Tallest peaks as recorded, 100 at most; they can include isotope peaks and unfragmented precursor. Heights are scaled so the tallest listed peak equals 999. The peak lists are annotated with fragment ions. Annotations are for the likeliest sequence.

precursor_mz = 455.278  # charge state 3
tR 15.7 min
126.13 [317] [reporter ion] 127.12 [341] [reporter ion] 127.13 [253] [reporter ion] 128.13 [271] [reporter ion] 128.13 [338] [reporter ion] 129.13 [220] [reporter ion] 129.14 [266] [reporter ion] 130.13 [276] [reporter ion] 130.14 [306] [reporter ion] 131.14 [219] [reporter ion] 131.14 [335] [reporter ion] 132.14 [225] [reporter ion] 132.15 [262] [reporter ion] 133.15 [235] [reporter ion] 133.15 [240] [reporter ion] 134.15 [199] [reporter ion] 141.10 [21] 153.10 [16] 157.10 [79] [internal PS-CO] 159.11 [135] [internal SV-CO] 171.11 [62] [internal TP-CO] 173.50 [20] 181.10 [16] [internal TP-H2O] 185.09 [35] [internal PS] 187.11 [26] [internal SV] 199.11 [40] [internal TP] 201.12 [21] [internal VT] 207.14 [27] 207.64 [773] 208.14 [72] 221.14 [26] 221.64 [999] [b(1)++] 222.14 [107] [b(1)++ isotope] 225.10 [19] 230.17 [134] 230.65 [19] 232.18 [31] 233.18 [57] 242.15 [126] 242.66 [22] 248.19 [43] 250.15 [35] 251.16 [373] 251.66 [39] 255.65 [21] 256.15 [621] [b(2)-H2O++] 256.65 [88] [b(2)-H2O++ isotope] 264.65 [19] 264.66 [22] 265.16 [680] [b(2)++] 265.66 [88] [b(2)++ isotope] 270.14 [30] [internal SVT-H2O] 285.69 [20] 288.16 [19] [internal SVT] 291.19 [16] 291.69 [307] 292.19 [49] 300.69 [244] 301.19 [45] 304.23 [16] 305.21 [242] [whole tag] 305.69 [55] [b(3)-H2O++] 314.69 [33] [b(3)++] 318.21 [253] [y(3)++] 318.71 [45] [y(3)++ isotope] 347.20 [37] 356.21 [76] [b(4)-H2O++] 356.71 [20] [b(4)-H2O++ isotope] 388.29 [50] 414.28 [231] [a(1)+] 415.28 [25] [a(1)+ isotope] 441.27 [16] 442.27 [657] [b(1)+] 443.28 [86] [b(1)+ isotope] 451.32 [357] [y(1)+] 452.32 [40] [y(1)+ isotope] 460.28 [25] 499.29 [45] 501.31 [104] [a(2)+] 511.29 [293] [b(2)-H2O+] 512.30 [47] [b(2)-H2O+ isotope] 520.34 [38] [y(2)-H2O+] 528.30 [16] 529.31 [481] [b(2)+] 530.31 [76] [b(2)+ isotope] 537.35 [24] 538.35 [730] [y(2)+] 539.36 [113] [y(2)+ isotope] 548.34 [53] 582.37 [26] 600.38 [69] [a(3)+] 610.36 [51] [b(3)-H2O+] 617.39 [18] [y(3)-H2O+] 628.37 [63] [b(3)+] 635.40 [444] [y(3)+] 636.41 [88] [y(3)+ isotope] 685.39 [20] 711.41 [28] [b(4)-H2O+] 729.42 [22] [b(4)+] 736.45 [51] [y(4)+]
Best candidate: (tmtpro)-HSVTPSK(tmtpro)
Reliability: very strong, 99%
Could also be: none
Elemental formula: C48[13C]14H104N12[15N]4O17 | Monoisotopic mass: 1362.8116 Da | Matched intensity: 81% | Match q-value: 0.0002 | Species: Rattus norvegicus | Order taken from the database: none

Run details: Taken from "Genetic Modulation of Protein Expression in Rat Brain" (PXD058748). Organism of origin: Rattus norvegicus. The sample: material: whole brain. Proteins were cut into peptides with trypsin. Fragment spectra were generated by HCD and measured on Orbitrap Fusion.